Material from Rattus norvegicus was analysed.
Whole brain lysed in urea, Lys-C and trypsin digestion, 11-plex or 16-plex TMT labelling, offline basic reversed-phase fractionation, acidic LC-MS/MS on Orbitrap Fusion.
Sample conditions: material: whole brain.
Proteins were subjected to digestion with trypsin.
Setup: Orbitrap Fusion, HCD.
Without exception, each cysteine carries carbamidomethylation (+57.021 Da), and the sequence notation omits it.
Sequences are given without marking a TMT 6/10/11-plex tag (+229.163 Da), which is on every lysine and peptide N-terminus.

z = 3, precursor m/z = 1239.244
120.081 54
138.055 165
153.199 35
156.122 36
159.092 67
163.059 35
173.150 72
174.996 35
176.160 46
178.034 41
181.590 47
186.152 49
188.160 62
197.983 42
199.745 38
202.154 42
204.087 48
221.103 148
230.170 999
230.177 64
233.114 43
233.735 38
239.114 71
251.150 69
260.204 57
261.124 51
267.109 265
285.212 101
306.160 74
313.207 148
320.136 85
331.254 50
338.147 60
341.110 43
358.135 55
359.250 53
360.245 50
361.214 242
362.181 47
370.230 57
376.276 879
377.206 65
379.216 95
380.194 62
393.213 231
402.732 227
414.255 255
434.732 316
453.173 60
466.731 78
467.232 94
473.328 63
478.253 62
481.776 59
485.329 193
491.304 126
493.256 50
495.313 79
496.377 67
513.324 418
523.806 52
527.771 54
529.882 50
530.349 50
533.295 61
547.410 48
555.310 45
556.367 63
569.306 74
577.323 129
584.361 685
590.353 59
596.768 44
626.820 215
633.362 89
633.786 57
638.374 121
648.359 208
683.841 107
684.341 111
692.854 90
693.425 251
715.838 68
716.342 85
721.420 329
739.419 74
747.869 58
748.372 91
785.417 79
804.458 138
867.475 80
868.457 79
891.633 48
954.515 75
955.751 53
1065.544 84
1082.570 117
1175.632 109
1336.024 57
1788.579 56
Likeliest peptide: M(ox)TVAHM(ox)WFDNQIHEADTTEDQSGATFDK, probability 90%
PTMs: oxidation on M1 and oxidation on M6
Explained intensity: 50%
Protein match: Sodium/potassium-transporting ATPase subunit alpha-2 (Atp1a2, P06686)
Observed mass: 3714.710 Da
Annotation: 376.276 y1, 491.304 y2, 638.374 y3, 739.419 y4, 867.475 y6, 954.515 y7, 1082.570 y8, 377.206 b1, 478.253 b2, 577.323 b3, 648.359 b4, 785.417 b5, 393.213 b5^2+, 466.731 b6^2+, 359.250 y1-NH3, 1065.544 y8-NH3, 414.255 b2-CH4SO, 513.324 b3-CH4SO, 584.361 b4-CH4SO, 721.420 b5-CH4SO, 868.457 b6-CH4SO, 320.136 internal HEA-H2O, 338.147 internal HEA, 358.135 internal DNQ, 362.181 internal IHE-H2O, 380.194 internal IHE, 453.173 internal HEAD, 493.256 internal NQIH, 120.081 immonium F, 159.092 immonium W, 230.170 tag ion